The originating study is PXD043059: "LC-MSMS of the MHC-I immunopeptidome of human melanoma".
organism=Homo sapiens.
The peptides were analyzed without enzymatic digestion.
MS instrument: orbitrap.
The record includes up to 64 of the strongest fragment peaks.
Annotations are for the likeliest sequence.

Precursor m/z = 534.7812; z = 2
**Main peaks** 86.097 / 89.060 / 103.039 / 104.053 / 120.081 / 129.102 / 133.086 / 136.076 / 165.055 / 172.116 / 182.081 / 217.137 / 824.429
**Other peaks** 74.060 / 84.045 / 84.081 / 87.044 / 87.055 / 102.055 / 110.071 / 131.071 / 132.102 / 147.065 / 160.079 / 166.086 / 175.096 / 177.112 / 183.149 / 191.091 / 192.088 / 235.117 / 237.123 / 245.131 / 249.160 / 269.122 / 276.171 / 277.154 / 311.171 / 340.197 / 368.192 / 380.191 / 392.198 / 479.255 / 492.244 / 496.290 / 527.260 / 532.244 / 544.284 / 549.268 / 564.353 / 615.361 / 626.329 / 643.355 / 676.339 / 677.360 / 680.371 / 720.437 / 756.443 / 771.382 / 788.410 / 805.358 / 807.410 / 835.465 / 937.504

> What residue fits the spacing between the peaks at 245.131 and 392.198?
They sit 147.067 apart, and that matches phenylalanine (F) (residue mass 147.068).

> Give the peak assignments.
84.081 [immonium K-NH3], 86.097 [immonium L/I], 87.055 [immonium N], 104.053 [immonium M], 120.081 [immonium F], 136.076 [immonium Y], 182.081 [y1], 217.137 [a2], 245.131 [b2], 269.122 [int GPN], 276.171 [int FK], 311.171 [int PNV], 368.192 [int GPNV], 392.198 [b3], 492.244 [y4], 532.244 [y5-NH3], 549.268 [y5], 677.360 [y6], 771.382 [b7-NH3], 788.410 [b7], 824.429 [y7], 937.504 [y8]

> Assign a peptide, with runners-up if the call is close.
1. MLFKGPNVY (confidence 0.99)